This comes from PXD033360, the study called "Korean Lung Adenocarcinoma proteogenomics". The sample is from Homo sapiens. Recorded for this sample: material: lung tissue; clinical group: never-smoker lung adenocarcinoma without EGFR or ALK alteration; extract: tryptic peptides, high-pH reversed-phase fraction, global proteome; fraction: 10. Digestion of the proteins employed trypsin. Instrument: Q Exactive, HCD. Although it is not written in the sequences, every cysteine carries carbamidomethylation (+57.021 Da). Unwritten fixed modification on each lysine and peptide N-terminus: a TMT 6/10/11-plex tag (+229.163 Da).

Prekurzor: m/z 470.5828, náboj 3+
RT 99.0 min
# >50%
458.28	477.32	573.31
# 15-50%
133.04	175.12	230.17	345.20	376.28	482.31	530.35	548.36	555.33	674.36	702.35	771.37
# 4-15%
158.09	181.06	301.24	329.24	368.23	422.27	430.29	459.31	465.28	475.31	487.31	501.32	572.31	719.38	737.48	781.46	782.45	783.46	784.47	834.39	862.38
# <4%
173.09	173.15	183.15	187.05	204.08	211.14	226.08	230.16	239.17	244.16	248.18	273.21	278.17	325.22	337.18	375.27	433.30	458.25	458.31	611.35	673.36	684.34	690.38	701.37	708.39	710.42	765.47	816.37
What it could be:
1) DLDECATK (99%)
Mods: only the fixed ones; Chemical formula: C53[13C]8H102N12[15N]2O21S; Error: -0.6 ppm; Backbone bonds with an ion: 7 of 7; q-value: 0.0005; From protein: Fibrillin-1 (FBN1, P35555); Taxon: Homo sapiens; Precursor neutral mass: 1408.727 Da
Annotated peaks: immonium C(cam) at 133.04 | internal AT at 173.09 | y2-H2O^2 at 230.16 | whole tag at 230.17 | y2^2 at 239.17 | b1 at 345.20 | y1 at 376.28 | a2 at 430.29 | b2 at 458.28 | y2-H2O at 459.31 | y2 at 477.32 | y3-H2O at 530.35 | y3 at 548.36 | b3 at 573.31 | a4 at 674.36 | b4-H2O at 684.34 | y4-H2O at 690.38 | b4 at 702.35 | y4 at 708.39 | a5 at 834.39 | b5 at 862.38